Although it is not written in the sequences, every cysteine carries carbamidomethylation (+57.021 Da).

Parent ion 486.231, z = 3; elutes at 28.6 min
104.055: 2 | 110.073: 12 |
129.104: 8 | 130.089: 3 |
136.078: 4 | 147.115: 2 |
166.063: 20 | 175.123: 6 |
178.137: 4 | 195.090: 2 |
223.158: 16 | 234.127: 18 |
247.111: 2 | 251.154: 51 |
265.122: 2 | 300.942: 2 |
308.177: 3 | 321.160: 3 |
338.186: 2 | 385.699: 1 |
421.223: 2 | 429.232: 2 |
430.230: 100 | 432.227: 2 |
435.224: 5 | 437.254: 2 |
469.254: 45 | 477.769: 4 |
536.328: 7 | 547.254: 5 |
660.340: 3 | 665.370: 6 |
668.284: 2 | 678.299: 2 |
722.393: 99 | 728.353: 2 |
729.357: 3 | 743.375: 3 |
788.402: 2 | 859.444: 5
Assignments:
104.06,Imm-M
130.09,y1-NH3
147.12,y1
547.25,y5-CH4SO
668.28,y6
Leading candidate: LRDM(+15.99)TGVGMM(+15.99)DAK
Certainty: long shot, 35%
Close rivals: LRDM(+15.99)TGVGM(+15.99)MDAK (long shot, 20%)

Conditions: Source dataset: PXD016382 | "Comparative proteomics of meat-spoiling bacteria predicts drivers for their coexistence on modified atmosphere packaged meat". Experimental condition: material: bacterial cells; medium: meat simulation medium; time: exponential growth phase. The protease used was trypsin. How were the spectra acquired? On Q Exactive HF-X, using HCD.